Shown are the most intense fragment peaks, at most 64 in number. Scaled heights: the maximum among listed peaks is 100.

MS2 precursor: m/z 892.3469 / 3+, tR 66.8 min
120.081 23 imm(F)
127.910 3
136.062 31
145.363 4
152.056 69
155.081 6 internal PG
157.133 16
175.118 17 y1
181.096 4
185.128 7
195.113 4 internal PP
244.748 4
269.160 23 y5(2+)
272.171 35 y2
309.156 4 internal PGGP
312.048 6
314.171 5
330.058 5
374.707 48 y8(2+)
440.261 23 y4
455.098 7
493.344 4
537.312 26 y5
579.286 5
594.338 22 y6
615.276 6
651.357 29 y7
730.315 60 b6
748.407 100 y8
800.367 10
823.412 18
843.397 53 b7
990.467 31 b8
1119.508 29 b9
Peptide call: (-17.03)-QRPSYDIFEDS(+79.97)DDS(+79.97)EPGGPPAPR
Est. probability: 0.99
Elemental formula: C108H157N29O47P2 | Calculated monoisotopic mass: 2674.0262 Da | Matched intensity: 72% | Protein's organism: Homo sapiens | Measured neutral mass: 2674.019 Da | Stretches of unproven order: Q1-D6, D10-E15, P20-A21

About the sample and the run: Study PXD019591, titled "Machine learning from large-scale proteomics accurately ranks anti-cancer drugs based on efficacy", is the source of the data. Organism of origin: Homo sapiens. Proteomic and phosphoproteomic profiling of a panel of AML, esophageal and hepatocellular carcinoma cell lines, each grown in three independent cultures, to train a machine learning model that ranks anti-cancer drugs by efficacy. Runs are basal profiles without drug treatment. Cleaved with trypsin. The instrument was Q Exactive Plus.